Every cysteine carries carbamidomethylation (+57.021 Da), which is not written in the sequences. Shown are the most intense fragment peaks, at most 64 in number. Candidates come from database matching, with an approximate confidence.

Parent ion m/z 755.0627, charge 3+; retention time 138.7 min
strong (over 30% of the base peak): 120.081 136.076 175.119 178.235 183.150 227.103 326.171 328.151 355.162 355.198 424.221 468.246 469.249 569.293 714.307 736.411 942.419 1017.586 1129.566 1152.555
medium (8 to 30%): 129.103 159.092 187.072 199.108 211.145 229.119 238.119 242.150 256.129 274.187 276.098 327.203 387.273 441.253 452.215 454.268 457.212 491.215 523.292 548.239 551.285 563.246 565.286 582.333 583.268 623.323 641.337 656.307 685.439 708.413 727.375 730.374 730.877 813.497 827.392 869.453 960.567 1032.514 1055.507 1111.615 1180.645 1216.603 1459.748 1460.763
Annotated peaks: no ion series assigned
Plausible peptides: unassigned
Neutral mass: 2262.166 Da

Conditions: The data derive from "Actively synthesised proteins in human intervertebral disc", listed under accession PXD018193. Sampled organism(s): Homo sapiens. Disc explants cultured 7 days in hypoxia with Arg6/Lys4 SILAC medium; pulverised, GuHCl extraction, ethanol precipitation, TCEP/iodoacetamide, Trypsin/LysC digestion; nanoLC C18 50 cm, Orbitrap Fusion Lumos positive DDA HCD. Experimental condition: material: annulus fibrosus; clinical group: adolescent idiopathic scoliosis (young, non-degenerated); treatment: ex vivo explant culture with heavy arginine and lysine in hypoxia (1% oxygen); time: 7 days; medium: arginine- and lysine-free alpha-MEM with 10% dialysed FBS, Arg6 and Lys4. The protease used was trypsin. The fragmentation method was HCD, and the measurements were made on Orbitrap Fusion Lumos.